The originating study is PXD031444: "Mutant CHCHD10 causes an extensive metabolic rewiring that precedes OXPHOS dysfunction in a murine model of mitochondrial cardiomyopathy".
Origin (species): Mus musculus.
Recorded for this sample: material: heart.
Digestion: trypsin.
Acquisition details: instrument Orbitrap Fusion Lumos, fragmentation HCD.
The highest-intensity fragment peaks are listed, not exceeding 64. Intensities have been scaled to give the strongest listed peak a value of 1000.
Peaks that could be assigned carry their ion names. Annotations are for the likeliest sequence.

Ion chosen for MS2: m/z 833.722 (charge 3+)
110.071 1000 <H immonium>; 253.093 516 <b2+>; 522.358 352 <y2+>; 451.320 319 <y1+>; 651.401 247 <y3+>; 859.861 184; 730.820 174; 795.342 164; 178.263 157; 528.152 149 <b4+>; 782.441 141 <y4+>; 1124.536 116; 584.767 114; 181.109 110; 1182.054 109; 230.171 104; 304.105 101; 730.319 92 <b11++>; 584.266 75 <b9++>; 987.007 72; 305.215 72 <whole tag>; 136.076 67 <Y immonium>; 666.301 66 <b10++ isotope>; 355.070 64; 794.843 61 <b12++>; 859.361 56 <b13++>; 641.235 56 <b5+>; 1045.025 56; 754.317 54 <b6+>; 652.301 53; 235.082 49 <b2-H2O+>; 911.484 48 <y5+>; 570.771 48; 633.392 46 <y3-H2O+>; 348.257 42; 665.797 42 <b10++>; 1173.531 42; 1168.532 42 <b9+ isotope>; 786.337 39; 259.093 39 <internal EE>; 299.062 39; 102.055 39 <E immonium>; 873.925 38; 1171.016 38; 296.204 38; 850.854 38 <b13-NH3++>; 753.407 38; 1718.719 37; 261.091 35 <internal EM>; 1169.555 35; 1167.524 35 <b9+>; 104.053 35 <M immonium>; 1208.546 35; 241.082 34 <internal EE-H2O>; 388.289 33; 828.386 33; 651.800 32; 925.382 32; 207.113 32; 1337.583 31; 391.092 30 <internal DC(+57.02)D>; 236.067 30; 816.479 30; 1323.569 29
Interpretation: HDC(+57.02)DLLREQYEEEMEAK(+304.21) [almost certain]
Mods: carbamidomethylation on C3 and a TMTpro tag on K17; Molecular formula: C98[13C]7H164N26[15N]2O38S2; Matched intensity: 62%; Cleavages seen: 12 of 16; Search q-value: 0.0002; Protein's organism: Mus musculus; Observed mass: 2498.144 Da